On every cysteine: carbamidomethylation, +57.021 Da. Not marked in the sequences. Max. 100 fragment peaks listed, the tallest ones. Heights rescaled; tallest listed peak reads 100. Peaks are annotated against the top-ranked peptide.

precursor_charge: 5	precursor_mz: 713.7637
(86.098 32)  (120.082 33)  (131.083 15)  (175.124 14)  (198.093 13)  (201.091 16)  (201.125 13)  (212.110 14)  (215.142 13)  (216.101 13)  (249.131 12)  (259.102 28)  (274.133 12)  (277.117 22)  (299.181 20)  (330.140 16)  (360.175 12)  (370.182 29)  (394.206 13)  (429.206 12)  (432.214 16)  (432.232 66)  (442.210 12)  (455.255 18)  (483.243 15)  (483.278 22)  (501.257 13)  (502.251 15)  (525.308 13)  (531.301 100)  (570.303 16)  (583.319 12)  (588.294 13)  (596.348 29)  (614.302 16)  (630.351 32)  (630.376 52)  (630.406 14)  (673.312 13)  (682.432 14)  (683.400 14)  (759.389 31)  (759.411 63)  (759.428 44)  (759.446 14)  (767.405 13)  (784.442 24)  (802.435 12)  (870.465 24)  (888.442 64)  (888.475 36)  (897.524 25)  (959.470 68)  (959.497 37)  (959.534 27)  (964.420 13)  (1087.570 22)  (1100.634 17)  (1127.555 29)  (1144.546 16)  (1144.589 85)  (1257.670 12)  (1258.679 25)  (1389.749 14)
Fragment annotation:
86.10 → imm. L/I
120.08 → imm. F
131.08 → a_2
216.10 → b_3
432.21 → y_3
483.24 → b_6-H2O
501.26 → b_6
596.35 → b_7-H2O
630.35 → y_5
759.39 → y_6
802.44 → b_9
888.44 → y_7
959.47 → y_8
1127.56 → y_10-NH3
1144.55 → y_10
Proposed peptide: ASGATILSTLANLEGEETFEAAMLGQAEEVVQER
Assignment confidence: 90%
Elemental formula: C151H246N40O57S | Cleavages seen: 9 of 33 | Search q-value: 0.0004 | Protein's organism: Homo sapiens | Precursor neutral mass: 3563.782 Da | Residues whose order the peaks leave open: A1-G3, A4-I6, L7-T9, L10-L24, G25-Q26, Q32-R34

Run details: This one is from Homo sapiens. The digest was prepared with trypsin. Acquisition instrument: TripleTOF 5600.